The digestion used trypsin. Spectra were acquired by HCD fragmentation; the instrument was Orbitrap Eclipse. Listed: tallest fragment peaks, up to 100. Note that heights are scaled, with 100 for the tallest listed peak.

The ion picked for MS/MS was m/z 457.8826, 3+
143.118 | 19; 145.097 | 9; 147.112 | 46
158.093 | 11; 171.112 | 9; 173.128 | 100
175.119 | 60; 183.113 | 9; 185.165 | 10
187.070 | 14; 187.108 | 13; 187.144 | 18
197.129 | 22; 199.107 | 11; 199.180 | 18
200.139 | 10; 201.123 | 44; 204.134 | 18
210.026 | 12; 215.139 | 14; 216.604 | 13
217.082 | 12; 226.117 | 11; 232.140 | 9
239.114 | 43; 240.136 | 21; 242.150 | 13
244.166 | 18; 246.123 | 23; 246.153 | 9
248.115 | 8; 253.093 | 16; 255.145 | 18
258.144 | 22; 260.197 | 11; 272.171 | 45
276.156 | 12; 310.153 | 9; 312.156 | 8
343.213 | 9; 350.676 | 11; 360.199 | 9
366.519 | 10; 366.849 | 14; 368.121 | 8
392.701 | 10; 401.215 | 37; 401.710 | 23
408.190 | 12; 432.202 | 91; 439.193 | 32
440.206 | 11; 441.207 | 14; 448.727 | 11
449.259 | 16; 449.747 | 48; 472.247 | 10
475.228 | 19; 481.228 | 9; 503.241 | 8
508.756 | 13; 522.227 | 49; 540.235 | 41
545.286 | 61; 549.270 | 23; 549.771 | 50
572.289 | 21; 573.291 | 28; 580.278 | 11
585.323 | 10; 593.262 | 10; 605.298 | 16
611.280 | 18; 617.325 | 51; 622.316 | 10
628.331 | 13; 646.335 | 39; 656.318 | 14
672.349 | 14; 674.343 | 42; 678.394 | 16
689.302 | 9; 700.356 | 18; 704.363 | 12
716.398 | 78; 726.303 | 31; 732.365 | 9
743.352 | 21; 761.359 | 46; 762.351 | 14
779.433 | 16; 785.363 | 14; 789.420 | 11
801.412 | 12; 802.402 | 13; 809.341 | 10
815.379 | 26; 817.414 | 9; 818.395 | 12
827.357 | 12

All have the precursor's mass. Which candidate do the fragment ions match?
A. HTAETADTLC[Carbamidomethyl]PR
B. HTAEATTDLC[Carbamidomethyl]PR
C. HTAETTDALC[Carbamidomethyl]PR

Option: A; peptide: HTAETADTLC[Carbamidomethyl]PR.

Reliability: 99%
Peak assignments: y_1-NH3 158.093 | y_1 175.119 | y_3²⁺ 216.604 | b_2 239.114 | y_2-NH3 255.145 | y_2 272.171 | b_3 310.153 | y_7-NH3²⁺ 408.190 | y_3 432.202 | b_4 439.193 | b_5-H2O 522.227 | b_5 540.235 | y_4 545.286 | b_6-H2O 593.262 | b_6 611.280 | y_5-H2O 628.331 | y_5 646.335 | b_7 726.303 | y_6-H2O 743.352 | y_6 761.359 | b_8-H2O 809.341 | y_7-NH3 815.379 | b_8 827.357